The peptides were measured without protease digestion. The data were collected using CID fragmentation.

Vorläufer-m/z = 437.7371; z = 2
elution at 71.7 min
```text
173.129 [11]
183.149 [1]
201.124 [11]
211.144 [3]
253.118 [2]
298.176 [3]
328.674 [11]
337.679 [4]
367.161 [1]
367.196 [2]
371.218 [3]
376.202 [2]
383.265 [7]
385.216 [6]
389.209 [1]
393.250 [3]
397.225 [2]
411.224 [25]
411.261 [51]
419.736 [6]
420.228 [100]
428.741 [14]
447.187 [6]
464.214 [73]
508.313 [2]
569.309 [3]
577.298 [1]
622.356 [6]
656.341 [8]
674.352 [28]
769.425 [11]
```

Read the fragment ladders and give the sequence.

Neutral precursor mass: 873.460 Da, from m/z 437.7371 at charge 2+.

y series | from C-terminus | start H2O + H+ (19.018):
y2 253.118: +234.100 = possibly A + Y, or F + S, or H + P
y3 367.161: +114.043 = N
y4 464.214: +97.053 = P
y5 577.298: +113.084 = L/I
y6 674.352: +97.054 = P
Step from the final y ion to the whole peptide (MH+): 200.11 = possibly L/I + S, or T + V

b ladder (N-terminus first), start = proton (1.007):
b2 201.124: +200.117 = possibly L/I + S, or T + V
b3 298.176: +97.052 = P
b4 411.261: +113.085 = L/I
b5 508.313: +97.052 = P
b6 622.356: +114.043 = N
b7 769.425: +147.069 = F
Last b ion to whole peptide (MH+, less water): 87.03 = S

So far the sequence reads {200.117}PLPNFS, with masses in place of the unread parts. L stands for leucine or isoleucine, which have the same mass.

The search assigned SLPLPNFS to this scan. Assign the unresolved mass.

200.117 = SL (calculated 200.116)
The peptide's calculated mass is 873.460 Da.

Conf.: high, 99%
Peak assignments: 464.214 is y4, 411.261 is b4, 674.352 is y6, 769.425 is b7, 173.129 is a2, 201.124 is b2, 656.341 is y6-H2O, 383.265 is a4, 622.356 is b6, 447.187 is y4-NH3, 298.176 is b3, 393.250 is b4-H2O, 569.309 is PLPNF internal, 211.144 is LP internal, 253.118 is y2, 508.313 is b5, 183.149 is LP-CO internal, 577.298 is y5, 367.161 is y3